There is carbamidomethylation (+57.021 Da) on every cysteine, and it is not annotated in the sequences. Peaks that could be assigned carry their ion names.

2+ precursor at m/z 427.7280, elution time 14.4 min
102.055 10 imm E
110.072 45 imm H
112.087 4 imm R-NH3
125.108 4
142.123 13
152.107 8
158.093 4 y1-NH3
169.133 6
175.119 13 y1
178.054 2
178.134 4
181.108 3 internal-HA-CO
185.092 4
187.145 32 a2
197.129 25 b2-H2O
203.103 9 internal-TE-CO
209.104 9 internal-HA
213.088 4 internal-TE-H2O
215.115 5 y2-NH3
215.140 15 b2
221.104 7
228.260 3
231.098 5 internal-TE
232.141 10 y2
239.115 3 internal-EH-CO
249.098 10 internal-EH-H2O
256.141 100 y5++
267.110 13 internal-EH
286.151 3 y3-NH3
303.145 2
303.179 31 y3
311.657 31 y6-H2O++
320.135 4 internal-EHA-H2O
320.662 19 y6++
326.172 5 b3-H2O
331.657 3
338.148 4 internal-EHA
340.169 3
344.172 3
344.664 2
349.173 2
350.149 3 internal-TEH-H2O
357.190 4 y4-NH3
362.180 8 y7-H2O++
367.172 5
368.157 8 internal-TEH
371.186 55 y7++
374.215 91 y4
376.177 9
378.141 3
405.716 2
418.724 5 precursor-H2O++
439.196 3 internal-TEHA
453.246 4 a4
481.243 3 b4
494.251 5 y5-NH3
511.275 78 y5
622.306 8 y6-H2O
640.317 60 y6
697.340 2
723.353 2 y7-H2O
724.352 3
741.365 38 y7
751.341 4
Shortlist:
  LTEHAAGR (confident)
Modified residues: none; Chemical formula: C35H59N13O12; Calculated mass: 853.4406 Da; Precursor error: +1.0 ppm; Bond coverage: 7 of 7; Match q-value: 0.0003; Neutral mass: 853.441 Da; Order not shown by the fragments: none

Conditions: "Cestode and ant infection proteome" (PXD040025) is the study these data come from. The sample is from Temnothorax nylanderi. The digest was prepared with trypsin. Acquisition: HCD on Q Exactive HF.